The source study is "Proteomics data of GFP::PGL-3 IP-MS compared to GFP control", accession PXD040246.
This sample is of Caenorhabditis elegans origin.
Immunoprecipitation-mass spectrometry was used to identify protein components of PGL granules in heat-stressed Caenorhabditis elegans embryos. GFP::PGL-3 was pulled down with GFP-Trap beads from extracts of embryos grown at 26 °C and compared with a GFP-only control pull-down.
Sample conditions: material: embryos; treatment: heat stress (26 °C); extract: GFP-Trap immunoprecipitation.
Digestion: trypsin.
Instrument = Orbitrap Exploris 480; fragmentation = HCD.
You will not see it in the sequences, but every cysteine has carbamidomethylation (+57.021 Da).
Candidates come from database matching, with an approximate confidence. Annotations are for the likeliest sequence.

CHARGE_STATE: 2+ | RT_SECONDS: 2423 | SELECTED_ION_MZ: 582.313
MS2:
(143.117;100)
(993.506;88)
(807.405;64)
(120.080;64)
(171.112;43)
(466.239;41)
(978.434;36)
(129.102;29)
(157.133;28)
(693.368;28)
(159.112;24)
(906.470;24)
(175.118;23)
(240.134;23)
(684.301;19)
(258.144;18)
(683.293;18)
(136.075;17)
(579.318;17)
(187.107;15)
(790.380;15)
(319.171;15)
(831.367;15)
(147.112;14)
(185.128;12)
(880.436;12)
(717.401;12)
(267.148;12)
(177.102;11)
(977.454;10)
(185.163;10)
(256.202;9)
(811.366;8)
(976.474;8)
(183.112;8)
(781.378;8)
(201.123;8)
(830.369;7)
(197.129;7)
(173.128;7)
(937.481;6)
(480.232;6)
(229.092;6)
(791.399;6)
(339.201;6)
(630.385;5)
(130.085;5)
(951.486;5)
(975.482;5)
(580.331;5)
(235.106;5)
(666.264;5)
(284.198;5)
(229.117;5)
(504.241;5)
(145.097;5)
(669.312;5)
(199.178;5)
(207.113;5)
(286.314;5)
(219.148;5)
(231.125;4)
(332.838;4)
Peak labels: 120.080 [imm F]; 143.117 [a2]; 159.112 [internal VS-CO]; 171.112 [b2]; 175.118 [y1]; 187.107 [internal VS]; 207.113 [internal FS-CO]; 229.092 [internal NN]; 235.106 [internal FS]; 240.134 [b3-H2O]; 258.144 [b3]; 319.171 [y3]; 339.201 [b4-H2O]; 466.239 [y4]; 579.318 [y5]; 693.368 [y6]; 790.380 [y7-NH3]; 807.405 [y7]; 906.470 [y8]; 976.474 [y9-NH3]; 993.506 [y9]
Top hit: AVSVNNLFSGR
ID confidence: 99%
Modified residues: none
Formula: C50H82N16O16
Monoisotopic mass: 1162.6095 Da
Explained intensity: 60%
Order not shown by the fragments: A1-V2, S9-G10